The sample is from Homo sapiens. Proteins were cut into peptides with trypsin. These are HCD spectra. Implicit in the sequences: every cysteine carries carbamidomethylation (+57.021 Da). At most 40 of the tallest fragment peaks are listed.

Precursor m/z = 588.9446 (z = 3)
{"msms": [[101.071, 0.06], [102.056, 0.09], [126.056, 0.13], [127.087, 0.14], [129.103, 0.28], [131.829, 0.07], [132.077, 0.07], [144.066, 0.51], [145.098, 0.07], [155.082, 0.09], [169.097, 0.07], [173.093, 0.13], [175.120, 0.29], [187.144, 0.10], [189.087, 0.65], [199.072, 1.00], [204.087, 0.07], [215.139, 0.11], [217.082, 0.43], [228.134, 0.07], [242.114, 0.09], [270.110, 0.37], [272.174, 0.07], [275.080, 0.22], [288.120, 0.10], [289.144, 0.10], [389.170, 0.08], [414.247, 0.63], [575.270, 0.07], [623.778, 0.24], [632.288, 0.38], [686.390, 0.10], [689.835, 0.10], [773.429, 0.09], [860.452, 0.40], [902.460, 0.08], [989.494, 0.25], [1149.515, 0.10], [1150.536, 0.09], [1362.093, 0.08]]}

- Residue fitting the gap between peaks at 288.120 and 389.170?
  That is a gap of 101.050, so it matches threonine (T) (residue mass 101.048).

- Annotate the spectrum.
  175.120 = y1 +R, 414.247 = y4 +PAA, 686.390 = y7 +GSK, 773.429 = y8 +S, 860.452 = y9 +S, 989.494 = y10 +Q[+0.9840], 1149.515 = y11 +C, 575.270 = y11^2+, 632.288 = y12^2+ +N, 217.082 = b2 +DT, 288.120 = b3 +A, 389.170 = b4 +T, 623.778 = y12-NH3^2+, 199.072 = b2-H2O, 270.110 = b3-H2O, 189.087 = a2, 145.098 = int. TA-CO, 155.082 = int. TA-H2O, 169.097 = int. PA, 173.093 = int. TA, 187.144 = int. TL-CO, 215.139 = int. TL, 228.134 = int. LN, 275.080 = int. NC

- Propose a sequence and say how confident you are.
  1) DTATLNCQ[+0.9840]SSGSKPAAR (0.98)

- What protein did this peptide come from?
  Cell adhesion molecule 3 (CADM3, Q8N126), residues 146 to 162.

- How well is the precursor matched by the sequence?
  Against the calculated m/z of 588.9442, the error is +0.6 ppm.

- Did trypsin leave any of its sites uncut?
  Zero.

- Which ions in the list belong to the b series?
  b2, b3 and b4.